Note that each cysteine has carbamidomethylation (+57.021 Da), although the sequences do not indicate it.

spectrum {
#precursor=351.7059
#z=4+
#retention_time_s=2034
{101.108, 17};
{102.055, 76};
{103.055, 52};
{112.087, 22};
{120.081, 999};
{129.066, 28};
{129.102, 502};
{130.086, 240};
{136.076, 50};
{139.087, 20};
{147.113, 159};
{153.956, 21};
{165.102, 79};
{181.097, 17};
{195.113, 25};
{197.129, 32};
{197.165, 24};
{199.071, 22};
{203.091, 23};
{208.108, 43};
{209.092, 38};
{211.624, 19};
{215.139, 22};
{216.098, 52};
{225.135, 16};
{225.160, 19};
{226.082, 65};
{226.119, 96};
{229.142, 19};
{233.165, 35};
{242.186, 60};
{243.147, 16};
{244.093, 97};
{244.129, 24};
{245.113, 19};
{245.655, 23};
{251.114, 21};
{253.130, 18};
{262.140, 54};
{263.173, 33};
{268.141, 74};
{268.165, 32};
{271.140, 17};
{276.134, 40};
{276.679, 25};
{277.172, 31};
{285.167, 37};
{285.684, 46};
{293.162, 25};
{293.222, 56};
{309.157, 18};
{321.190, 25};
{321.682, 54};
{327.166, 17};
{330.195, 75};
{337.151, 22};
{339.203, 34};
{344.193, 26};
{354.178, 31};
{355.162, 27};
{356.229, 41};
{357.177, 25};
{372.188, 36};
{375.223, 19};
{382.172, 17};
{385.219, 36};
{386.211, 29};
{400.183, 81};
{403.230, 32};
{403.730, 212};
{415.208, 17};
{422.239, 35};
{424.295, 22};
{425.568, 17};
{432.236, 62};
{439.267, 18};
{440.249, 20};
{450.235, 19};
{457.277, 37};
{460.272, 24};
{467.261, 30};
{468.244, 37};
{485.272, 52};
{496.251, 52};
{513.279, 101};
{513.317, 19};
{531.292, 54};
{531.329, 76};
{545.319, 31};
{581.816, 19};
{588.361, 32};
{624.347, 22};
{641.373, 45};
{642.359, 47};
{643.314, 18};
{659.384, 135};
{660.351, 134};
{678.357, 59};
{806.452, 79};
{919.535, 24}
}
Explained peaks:
mz,ion
147.11,y(1)
262.14,y(2)
375.22,y(3)
531.33,y(4)
659.38,y(5)
330.20,y(5)++
806.45,y(6)
403.73,y(6)++
919.54,y(7)
460.27,y(7)++
581.82,y(9)++
242.19,b(2)
356.23,b(3)
485.27,b(4)
129.10,y(1)-H2O
130.09,y(1)-NH3
244.13,y(2)-H2O
245.11,y(2)-NH3
513.32,y(4)-H2O
641.37,y(5)-H2O
642.36,y(5)-NH3
321.19,y(5)-H2O++
321.68,y(5)-NH3++
225.16,b(2)-NH3
339.20,b(3)-NH3
467.26,b(4)-H2O
468.24,b(4)-NH3
457.28,a(4)
216.10,internal-NE-CO
226.08,internal-NE-H2O
243.15,internal-KN
244.09,internal-NE
276.13,internal-FQ
285.17,internal-QR
354.18,internal-KNE-H2O
357.18,internal-NEL
372.19,internal-KNE
385.22,internal-RLD
432.24,internal-FQR
513.28,internal-QRLD
545.32,internal-LFQR
101.11,Imm-K
102.06,Imm-E
112.09,Imm-R-NH3
120.08,Imm-F
Top hit: LKNELFQRLDK
Match confidence: 0.99
Formula: C63H106N18O18
Backbone bonds with an ion: 9 of 10
Source protein: Hydroxyacyl-coenzyme A dehydrogenase, mitochondrial (Hadh, Q61425)
Position in protein: 126-136
Stretches of unproven order: L1-K2

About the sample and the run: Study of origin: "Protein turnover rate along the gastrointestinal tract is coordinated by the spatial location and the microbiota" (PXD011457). Sample from Mus musculus. The study measures protein turnover and expression of intestinal epithelial cell proteins in mice by in vivo stable isotope labelling over time. Five intestinal segments are compared, and germ-free mice are compared with conventionally raised mice. The protease here was trypsin. The data were collected using HCD fragmentation.